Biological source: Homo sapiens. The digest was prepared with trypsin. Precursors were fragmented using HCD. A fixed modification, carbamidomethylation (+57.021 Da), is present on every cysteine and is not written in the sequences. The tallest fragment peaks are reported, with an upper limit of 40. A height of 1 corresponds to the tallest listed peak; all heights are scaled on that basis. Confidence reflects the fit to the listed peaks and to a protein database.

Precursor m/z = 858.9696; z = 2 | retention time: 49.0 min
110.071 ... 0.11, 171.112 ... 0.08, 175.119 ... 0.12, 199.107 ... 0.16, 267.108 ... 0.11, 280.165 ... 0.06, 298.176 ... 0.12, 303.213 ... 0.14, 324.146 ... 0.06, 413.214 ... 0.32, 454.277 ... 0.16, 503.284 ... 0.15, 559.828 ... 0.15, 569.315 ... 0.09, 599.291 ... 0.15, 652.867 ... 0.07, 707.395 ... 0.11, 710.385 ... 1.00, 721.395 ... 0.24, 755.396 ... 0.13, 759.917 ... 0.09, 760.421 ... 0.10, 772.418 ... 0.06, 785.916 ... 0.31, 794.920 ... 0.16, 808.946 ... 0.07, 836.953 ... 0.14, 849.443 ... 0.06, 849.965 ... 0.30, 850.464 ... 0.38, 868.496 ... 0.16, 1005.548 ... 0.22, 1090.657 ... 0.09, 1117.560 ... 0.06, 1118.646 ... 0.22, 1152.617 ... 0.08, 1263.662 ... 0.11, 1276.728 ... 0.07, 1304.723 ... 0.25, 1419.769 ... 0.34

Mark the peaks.
175.119 [y1+], 303.213 [y2+], 569.315 [y4+], 755.396 [y5+], 1005.548 [y7+], 1152.617 [y8+], 1419.769 [y11+], 710.385 [y11++], 759.917 [y12++], 199.107 [b2+], 298.176 [b3+], 280.165 [b3-H2O+], 171.112 [a2+], 849.965 [prec-H2O++], 850.464 [prec-NH3++], 267.108 [HE internal], 324.146 [WH internal], 110.071 [imm. H], 760.421 [y12++ 13C]

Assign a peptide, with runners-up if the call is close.
TPVPGLFHLWHEKR
Probability correct: 99%

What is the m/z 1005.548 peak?
m/z 1005.548 represents y7+, namely the last 7 residues (HLWHEKR), charge 1+.

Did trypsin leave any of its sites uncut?
1 in total, after K13.

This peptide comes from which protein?
Chondroitin sulfate N-acetylgalactosaminyltransferase 2 (CSGALNACT2, Q8N6G5), residues 476 to 489.

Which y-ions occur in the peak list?
y1, y2, y4, y5, y7, y8, y11 and y12.